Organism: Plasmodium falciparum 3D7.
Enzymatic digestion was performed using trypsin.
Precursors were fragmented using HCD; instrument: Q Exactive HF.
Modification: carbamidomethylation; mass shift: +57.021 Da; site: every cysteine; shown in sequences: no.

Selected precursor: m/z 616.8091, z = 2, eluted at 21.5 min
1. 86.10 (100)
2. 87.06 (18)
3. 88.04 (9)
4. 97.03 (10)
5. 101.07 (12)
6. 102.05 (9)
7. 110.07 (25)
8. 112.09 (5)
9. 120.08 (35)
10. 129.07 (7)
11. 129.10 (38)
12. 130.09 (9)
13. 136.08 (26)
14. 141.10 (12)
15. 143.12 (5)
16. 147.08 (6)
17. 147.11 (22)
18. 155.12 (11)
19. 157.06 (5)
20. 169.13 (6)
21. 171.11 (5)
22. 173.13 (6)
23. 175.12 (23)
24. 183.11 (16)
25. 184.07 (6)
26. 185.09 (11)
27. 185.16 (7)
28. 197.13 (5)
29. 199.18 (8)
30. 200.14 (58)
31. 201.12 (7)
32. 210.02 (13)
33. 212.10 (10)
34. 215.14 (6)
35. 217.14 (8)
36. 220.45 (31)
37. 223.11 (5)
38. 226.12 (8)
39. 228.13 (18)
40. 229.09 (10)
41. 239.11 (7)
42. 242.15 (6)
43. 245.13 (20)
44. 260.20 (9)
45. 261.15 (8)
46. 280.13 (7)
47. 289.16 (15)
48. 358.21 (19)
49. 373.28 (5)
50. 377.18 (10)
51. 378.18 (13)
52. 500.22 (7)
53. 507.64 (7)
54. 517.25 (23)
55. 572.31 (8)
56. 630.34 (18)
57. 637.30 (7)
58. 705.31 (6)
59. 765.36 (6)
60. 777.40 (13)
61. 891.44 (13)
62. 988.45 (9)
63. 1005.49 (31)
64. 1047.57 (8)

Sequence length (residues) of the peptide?
A total of 10 residues.

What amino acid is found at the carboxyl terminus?
Arginine (R).

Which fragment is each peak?
175.12 → y1 +R
289.16 → y2 +N
517.25 → y4 +NN
630.34 → y5 +I
777.40 → y6 +F
891.44 → y7 +N
1005.49 → y8 +N
228.13 → b2 +NI
500.22 → y4-NH3
988.45 → y8-NH3
87.06 → a1
200.14 → a2
229.09 → internal NN
86.10 → immonium L/I
112.09 → immonium R-NH3
120.08 → immonium F

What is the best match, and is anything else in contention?
NINNFINNNR
Certainty: 99%